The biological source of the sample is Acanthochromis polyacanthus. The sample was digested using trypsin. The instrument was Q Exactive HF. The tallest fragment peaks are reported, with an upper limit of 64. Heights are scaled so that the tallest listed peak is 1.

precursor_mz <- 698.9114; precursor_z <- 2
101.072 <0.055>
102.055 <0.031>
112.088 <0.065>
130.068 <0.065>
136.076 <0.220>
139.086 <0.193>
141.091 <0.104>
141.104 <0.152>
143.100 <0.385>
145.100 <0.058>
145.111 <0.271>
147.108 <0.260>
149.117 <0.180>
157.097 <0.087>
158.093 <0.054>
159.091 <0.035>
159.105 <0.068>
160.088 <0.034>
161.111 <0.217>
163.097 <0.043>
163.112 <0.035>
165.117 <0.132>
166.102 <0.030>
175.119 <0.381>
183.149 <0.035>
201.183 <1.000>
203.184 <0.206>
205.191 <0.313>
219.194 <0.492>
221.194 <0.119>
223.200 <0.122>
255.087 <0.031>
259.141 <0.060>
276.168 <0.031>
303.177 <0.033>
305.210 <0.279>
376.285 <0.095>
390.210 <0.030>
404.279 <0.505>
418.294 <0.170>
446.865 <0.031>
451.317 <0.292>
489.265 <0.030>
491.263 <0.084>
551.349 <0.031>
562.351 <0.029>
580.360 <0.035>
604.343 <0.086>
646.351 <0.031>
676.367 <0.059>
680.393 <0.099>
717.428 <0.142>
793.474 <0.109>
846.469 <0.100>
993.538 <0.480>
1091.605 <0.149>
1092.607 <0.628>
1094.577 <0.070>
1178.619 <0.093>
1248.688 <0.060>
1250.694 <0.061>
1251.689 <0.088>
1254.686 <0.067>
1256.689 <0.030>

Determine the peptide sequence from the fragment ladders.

Precursor record: m/z 698.9114 | charge 2+ | neutral mass 1395.808 Da.

Take water plus a proton (19.018) as the start and read the y series from the C-terminus:
y1 175.119: +156.101 = R
y2 276.168: +101.049 = T
y3 390.210: +114.042 = N
y4 491.263: +101.053 = T
y5 604.343: +113.080 = L/I
y6 717.428: +113.085 = L/I
y7 846.469: +129.041 = E
y8 993.538: +147.069 = F
Last y -> MH+ (whole peptide): 403.28 = V with the terminal +304.21

b series, reading in from the N-terminus, initial value a proton (1.007):
b1 404.279: +403.272 = V with the terminal +304.21
b2 551.349: +147.070 = F
b3 680.393: +129.044 = E
b4 793.474: +113.081 = L/I

The peptide matched here is (+304.21)-VFELLTNTR; its mass is calculated as 1395.803 Da. The steps do not tell L from I, so the letters chosen there are not shown by the ladders.

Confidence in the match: 99%
Fragment ions: b1 404.279, y8 993.538, y1 175.119, y6 717.428, b4 793.474, y7 846.469, b3 680.393, a1 376.285, y5 604.343, y4 491.263, imm R-NH3 112.088, y2-NH3 259.141, y1-NH3 158.093, b2 551.349, y2 276.168, imm E 102.055, y3 390.210